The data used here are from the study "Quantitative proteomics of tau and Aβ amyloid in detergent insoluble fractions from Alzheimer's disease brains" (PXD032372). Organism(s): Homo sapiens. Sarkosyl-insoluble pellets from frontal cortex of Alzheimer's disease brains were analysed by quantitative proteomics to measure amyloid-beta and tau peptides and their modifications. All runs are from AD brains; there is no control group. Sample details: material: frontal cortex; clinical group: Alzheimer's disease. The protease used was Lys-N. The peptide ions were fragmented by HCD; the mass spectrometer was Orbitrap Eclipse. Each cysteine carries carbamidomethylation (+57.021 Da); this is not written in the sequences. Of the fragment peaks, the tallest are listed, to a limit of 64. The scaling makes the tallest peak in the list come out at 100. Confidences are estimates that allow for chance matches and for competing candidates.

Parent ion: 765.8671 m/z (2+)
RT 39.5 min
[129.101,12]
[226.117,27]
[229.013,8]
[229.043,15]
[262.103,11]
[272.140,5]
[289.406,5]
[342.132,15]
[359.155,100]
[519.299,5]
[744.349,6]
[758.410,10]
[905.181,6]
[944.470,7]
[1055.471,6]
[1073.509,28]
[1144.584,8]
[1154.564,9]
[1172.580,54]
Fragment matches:
- y2 +QD, 262.103
- y3 +P, 359.155
- b8, 758.410
- b10 +GE, 944.470
- b11 +E, 1073.509
- b12 +V, 1172.580
- y3-NH3, 342.132
- b12-H2O, 1154.564
- a12, 1144.584
- int PQ, 226.117
Candidate peptides:
1) KAALSASEGEEVPQD	90%
Modifications: none
Theoretical neutral mass: 1529.7209 Da
Cleavages seen: 5 of 14
Source protein: Apoptosis-inducing factor 1, mitochondrial (AIFM1, O95831)
Taxon: Homo sapiens
Measured neutral mass: 1529.720 Da